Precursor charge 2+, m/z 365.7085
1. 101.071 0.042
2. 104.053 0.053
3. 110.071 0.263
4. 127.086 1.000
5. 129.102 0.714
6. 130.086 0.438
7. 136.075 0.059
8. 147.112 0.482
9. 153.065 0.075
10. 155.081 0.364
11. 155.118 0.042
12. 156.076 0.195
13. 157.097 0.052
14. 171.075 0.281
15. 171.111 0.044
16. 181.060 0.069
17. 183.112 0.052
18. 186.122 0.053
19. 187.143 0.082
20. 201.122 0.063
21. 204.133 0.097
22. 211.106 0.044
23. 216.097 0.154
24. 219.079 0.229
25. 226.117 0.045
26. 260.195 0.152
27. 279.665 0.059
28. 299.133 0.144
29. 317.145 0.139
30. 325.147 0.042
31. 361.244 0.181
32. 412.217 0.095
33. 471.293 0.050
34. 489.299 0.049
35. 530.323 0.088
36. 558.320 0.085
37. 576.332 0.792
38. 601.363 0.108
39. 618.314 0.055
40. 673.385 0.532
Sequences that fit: {"GPSQTIK": "99%"}
Mods: none
Molecular formula: C31H55N9O11
Bond coverage: 6 of 6
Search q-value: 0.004
Assigned peaks: {"147.112": "y1", "260.195": "y2", "361.244": "y3", "489.299": "y4", "576.332": "y5", "673.385": "y6", "155.081": "b2", "129.102": "y1-H2O", "130.086": "y1-NH3", "471.293": "y4-H2O", "558.320": "y5-H2O", "279.665": "y5-H2O++", "127.086": "a2", "216.097": "internal-SQ", "299.133": "internal-SQT-H2O", "317.145": "internal-SQT", "101.071": "immonium Q"}

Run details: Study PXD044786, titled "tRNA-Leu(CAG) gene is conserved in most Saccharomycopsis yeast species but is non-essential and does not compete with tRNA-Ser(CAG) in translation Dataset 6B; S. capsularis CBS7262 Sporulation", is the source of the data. Species sampled: Saccharomycopsis capsularis. Sample details: strain: CBS7262; material: cells; treatment: sporulation conditions; medium: YM agar; time: 24 days at 25°C. Proteins were proteolysed with trypsin. MS instrument: Q Exactive. Where isotope peaks gave a fragment's charge, it was converted to its singly charged m/z.